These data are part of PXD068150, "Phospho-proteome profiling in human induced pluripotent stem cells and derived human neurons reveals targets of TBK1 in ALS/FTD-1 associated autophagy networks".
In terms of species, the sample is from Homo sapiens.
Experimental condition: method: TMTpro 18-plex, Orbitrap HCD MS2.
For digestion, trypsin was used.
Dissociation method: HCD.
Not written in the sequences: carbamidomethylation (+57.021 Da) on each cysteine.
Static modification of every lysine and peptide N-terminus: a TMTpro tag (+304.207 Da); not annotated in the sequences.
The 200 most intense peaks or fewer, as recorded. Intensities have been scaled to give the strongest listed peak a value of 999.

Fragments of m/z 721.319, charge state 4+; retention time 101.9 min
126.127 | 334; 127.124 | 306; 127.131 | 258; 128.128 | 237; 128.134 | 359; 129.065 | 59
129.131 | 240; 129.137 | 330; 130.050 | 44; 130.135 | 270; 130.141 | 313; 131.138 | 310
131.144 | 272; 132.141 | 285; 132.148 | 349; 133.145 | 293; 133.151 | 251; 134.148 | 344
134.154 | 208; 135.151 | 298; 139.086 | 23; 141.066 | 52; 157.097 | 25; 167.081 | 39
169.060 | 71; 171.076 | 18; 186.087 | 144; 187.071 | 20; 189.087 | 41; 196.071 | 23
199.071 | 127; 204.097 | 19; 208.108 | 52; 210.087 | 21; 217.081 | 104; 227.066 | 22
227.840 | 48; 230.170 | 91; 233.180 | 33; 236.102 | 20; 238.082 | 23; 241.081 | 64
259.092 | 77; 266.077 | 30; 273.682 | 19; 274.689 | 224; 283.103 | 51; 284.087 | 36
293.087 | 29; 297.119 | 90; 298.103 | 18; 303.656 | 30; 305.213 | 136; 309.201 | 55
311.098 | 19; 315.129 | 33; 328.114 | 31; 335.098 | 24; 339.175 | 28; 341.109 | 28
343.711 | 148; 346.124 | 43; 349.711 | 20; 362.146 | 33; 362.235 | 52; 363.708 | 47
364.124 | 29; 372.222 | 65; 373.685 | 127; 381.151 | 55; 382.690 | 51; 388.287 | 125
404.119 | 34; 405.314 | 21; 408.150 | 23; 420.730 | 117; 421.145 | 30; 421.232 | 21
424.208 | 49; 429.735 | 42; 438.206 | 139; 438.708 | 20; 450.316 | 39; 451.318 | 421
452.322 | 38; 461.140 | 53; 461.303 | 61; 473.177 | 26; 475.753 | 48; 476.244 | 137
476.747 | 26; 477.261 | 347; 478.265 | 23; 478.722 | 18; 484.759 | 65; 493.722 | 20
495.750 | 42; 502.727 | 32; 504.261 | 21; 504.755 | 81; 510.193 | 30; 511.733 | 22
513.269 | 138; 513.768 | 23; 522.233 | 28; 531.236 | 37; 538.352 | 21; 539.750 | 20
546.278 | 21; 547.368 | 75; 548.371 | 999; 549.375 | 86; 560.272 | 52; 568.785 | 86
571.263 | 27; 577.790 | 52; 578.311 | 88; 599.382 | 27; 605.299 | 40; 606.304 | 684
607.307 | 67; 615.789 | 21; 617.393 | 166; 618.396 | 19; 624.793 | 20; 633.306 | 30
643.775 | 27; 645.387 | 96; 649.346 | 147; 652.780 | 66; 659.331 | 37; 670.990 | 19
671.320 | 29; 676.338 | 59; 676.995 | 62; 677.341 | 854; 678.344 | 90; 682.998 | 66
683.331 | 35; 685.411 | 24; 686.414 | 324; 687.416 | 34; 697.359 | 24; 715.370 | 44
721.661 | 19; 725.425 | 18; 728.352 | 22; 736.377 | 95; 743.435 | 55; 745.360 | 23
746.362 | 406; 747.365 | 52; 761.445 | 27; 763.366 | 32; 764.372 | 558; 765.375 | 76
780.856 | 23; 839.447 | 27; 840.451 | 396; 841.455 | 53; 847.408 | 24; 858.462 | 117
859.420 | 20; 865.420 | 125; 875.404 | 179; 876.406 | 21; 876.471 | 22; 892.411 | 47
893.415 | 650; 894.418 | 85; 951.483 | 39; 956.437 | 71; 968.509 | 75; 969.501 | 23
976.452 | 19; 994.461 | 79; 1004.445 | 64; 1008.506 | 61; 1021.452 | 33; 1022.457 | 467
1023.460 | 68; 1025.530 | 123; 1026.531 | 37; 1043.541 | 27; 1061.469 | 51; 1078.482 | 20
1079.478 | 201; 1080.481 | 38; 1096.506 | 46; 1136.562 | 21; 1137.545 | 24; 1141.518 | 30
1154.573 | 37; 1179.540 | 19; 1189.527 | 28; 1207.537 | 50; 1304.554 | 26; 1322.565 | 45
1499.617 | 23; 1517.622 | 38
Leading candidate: none found